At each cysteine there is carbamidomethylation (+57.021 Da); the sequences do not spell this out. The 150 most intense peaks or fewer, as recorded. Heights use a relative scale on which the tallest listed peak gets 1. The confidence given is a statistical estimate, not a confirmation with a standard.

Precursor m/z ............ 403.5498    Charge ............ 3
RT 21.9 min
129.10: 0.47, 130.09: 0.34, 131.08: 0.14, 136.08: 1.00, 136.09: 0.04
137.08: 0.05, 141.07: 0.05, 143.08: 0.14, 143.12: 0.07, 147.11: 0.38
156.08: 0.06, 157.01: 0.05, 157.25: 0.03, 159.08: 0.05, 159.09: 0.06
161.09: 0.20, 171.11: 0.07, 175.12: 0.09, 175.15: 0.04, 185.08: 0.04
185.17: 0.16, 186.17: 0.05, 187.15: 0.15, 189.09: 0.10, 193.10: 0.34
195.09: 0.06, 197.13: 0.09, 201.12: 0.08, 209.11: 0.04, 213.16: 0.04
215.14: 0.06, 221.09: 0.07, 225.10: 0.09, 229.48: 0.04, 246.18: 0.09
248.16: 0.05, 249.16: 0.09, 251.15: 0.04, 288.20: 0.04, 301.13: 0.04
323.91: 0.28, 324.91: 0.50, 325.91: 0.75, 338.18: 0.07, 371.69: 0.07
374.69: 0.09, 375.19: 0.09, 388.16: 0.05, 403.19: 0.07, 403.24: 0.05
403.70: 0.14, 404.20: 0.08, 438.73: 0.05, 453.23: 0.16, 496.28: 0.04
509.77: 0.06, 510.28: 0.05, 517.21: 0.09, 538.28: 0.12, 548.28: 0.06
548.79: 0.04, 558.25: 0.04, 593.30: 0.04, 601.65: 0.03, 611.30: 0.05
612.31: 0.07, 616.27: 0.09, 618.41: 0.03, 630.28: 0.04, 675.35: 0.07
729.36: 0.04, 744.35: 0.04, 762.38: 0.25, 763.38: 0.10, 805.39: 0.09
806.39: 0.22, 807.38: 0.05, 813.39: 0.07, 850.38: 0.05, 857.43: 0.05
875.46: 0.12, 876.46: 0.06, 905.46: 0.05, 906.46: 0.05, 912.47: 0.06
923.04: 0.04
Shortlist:
* IGYISHYEVK [almost certain, 99%]
Modifications: none | Calculated monoisotopic mass: 1207.6237 Da | Share of listed intensity explained: 35% | Backbone bonds with an ion: 8 of 9 | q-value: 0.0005 | Residues whose order the peaks leave open: Y7-E8
Fragment assignments:
mz,ion
129.10,y1-18
130.09,y1-17
136.08,imm. Y
137.08,imm. Y iso1
143.12,a2
147.11,y1
171.11,b2
246.18,y2
338.18,y5^2+
388.16,int(SHY)
517.21,int(SHYE)
538.28,y4
548.28,y9^2+
675.35,y5
762.38,y6
763.38,y6 iso1
875.46,y7
876.46,y7 iso1

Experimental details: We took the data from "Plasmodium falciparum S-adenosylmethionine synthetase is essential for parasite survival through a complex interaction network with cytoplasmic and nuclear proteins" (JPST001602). Enzymatic digestion was performed using trypsin. The experiment used HCD for fragmentation.